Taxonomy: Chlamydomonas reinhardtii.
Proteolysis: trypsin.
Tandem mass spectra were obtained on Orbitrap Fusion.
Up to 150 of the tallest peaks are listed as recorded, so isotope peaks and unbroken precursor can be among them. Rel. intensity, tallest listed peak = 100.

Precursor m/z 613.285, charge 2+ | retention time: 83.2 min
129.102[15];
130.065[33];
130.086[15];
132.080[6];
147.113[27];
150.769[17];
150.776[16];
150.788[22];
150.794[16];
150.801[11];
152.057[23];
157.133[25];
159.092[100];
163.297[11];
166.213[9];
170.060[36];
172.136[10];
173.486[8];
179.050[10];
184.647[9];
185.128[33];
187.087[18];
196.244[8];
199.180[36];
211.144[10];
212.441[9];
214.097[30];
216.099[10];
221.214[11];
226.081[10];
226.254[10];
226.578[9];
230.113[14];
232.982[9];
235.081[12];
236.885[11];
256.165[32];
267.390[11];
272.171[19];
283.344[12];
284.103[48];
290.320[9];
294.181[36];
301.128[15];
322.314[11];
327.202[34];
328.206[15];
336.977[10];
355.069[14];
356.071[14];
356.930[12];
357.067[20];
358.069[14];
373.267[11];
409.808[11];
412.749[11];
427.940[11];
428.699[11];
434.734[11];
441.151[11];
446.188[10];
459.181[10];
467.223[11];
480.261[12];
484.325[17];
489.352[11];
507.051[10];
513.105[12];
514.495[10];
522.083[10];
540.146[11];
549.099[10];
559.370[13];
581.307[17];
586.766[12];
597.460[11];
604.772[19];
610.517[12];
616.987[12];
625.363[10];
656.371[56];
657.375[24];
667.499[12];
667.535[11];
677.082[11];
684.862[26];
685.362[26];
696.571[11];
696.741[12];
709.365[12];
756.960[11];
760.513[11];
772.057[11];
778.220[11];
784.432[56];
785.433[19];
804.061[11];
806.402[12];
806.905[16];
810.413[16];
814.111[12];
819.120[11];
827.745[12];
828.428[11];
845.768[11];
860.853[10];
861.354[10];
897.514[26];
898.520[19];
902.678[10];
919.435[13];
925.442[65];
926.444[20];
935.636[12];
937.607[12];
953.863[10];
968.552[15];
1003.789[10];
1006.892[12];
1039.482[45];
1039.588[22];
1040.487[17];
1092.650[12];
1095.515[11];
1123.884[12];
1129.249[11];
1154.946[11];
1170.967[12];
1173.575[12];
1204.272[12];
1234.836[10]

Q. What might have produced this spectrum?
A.
#1 WNDTQTWFK (0.99)

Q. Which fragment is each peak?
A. 129.10 [y1-H2O], 130.09 [y1-NH3], 147.11 [y1], 159.09 [immonium W], 284.10 [b2-NH3], 294.18 [y2], 301.13 [b2], 446.19 [internal DTQT], 459.18 [internal NDTQ], 480.26 [y3], 581.31 [y4], 604.77 [parent-NH3++], 709.37 [y5], 810.41 [y6], 925.44 [y7], 926.44 [y7 iso1], 1039.48 [y8], 1040.49 [y8 iso1]

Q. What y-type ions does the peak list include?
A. y1, y2, y3, y4, y5, y6, y7 and y8.

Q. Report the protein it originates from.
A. Alpha-1,4 glucan phosphorylase (CHLRE_12g552200v5, A8IYK1), residues 233 to 241 (not unique: other genes encoding it, 1).

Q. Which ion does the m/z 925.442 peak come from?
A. m/z 925.442 is labelled y7, which refers to the last 7 residues (DTQTWFK), charge 1+.

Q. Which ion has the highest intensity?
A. Peak at m/z 159.092, assigned immonium W: the immonium ion of tryptophan.